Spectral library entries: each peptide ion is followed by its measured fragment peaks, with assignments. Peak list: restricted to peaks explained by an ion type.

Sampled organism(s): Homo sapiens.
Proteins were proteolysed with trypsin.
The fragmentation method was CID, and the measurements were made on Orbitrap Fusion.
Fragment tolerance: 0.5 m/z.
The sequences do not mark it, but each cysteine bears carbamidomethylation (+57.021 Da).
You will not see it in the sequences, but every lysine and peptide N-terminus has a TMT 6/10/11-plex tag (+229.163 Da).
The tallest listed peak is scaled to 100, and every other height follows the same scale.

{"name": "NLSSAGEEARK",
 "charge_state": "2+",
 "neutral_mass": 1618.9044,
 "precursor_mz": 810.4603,
 "data": [[376.30, 58, "y1"], [377.25, 18, "y1 13C"], [741.30, 13, "b6-H2O"], [759.33, 61, "b6"], [801.45, 100, "precursor-H2O++"], [861.32, 69, "y5"], [862.44, 9, "y5 13C"], [989.25, 20, "y7"], [1163.20, 62, "y9"], [1244.37, 17, "b10"], [1259.44, 13, "y10-NH3"], [1276.41, 59, "y10"]]}
ID confidence: 98%

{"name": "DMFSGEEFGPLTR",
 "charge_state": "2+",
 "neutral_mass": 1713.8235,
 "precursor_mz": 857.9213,
 "data": [[345.21, 40, "b1"], [476.25, 19, "b2"], [623.29, 40, "b3"], [673.24, 12, "y6-NH3"], [690.41, 78, "y6"], [710.29, 19, "b4"], [819.25, 57, "y7"], [820.42, 26, "y7 13C"], [848.94, 66, "precursor-H2O++"], [896.30, 52, "b6"], [1005.15, 29, "y9"], [1007.17, 15, "b7-H2O"], [1025.30, 100, "b7"], [1092.10, 52, "y10"], [1093.27, 12, "y10 13C"], [1229.23, 29, "b9"], [1239.32, 30, "y11"], [1240.23, 15, "y11 13C"], [1370.44, 41, "y12"], [1371.45, 21, "y12 13C"]]}
ID confidence: 99%

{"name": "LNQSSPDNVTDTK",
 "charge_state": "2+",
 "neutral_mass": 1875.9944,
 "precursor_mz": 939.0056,
 "data": [[376.36, 7, "y1"], [457.34, 7, "b2"], [477.32, 93, "y2"], [478.30, 9, "y2 13C"], [557.36, 8, "a3"], [585.32, 14, "b3"], [592.41, 9, "y3"], [644.22, 5, "a4"], [672.35, 20, "b4"], [693.58, 27, "y4"], [731.31, 13, "a5"], [741.31, 11, "b5-H2O"], [759.30, 42, "b5"], [760.43, 6, "b5 13C"], [792.34, 6, "y5"], [889.33, 6, "y6-NH3"], [906.46, 94, "y6"], [930.12, 39, "precursor-H2O++"], [971.24, 77, "b7"], [972.35, 10, "b7 13C"], [1085.21, 15, "b8"], [1086.05, 4, "b8 13C"], [1118.24, 46, "y8"], [1119.17, 12, "y8 13C"], [1187.57, 3, "y9-H2O"], [1205.32, 22, "y9"], [1285.42, 7, "b10"], [1292.43, 22, "y10"], [1293.54, 5, "y10 13C"], [1382.55, 4, "b11-H2O"], [1383.55, 12, "b11-NH3"], [1400.57, 100, "b11"], [1401.62, 19, "b11 13C"], [1403.63, 7, "y11-NH3"], [1483.62, 3, "b12-H2O"], [1501.75, 5, "b12"], [1517.69, 3, "y12-NH3"], [1518.82, 3, "y12-NH3 13C"], [1534.81, 17, "y12"], [1535.74, 4, "y12 13C"]]}
ID confidence: 99%

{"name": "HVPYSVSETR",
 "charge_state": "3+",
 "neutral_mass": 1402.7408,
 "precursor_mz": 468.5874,
 "data": [[175.10, 6, "y1"], [276.13, 20, "y2"], [282.20, 14, "b3++"], [296.06, 5, "y5++"], [363.87, 50, "b4++"], [367.22, 48, "b1"], [368.14, 8, "b1 13C"], [405.27, 12, "y3"], [407.41, 25, "b5++"], [438.30, 39, "a2"], [447.79, 100, "b6-H2O++"], [462.56, 65, "precursor-H2O+++"], [491.20, 17, "b7-H2O++"], [492.16, 50, "y4"], [493.23, 13, "y4 13C"], [519.49, 12, "y9++"], [555.96, 11, "b8-H2O++"], [564.92, 18, "b8++"], [591.26, 20, "y5"], [592.26, 6, "y5 13C"], [678.28, 56, "y6"], [679.36, 11, "y6 13C"], [726.32, 6, "b4"], [841.27, 5, "y7"], [938.44, 8, "y8"]]}
ID confidence: 99%